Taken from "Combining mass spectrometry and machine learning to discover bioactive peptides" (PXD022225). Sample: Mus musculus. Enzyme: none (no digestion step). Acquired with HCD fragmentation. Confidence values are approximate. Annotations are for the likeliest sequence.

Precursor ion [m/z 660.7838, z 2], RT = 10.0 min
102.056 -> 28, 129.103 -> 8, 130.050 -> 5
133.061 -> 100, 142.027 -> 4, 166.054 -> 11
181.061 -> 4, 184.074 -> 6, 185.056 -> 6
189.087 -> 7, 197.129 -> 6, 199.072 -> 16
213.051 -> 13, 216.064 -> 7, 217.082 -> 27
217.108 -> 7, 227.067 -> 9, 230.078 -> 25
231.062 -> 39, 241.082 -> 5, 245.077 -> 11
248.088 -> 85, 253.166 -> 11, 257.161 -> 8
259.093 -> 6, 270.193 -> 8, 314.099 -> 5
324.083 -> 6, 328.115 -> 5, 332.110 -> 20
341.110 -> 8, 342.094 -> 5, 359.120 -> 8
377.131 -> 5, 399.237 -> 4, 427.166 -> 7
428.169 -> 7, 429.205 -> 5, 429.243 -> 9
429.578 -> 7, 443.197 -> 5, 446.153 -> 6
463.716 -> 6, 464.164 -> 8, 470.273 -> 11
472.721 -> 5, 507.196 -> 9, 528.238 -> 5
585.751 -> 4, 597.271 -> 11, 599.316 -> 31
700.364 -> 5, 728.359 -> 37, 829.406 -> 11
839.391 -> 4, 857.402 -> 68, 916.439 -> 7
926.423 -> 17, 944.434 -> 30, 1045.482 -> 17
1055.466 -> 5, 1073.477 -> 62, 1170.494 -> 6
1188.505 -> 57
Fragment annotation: 133.061 is y1+; 248.088 is y2+; 377.131 is y3+; 464.164 is y4+; 270.193 is b2+; 399.237 is b3+; 470.273 is b4+; 599.316 is b5+; 728.359 is b6+; 857.402 is b7+; 429.205 is b7++; 944.434 is b8+; 472.721 is b8++; 1073.477 is b9+; 1188.505 is b10+; 230.078 is y2-H2O+; 231.062 is y2-NH3+; 359.120 is y3-H2O+; 446.153 is y4-H2O+; 253.166 is b2-NH3+; 839.391 is b7-H2O+; 926.423 is b8-H2O+; 463.716 is b8-H2O++; 1055.466 is b9-H2O+; 528.238 is b9-H2O++; 1170.494 is b10-H2O+; 585.751 is b10-H2O++; 700.364 is a6+; 829.406 is a7+; 916.439 is a8+; 1045.482 is a9+; 189.087 is ES-CO internal; 199.072 is ES-H2O internal; 217.082 is ES internal; 227.067 is ED-H2O internal; 241.082 is EE-H2O internal; 245.077 is ED internal; 259.093 is EE internal; 314.099 is SED-H2O internal; 332.110 is SED internal; 102.056 is immonium E
Proposed peptide: LREAEEESEDN (99%)
Precursor mass error: +4.0 ppm | Bonds covered: 9 of 10 | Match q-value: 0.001 | Protein: Eukaryotic translation initiation factor 4 gamma 3 (Eif4g3, Q80XI3) | Residues: 1569-1579 | Measured neutral mass: 1319.553 Da | Stretches of unproven order: L1-R2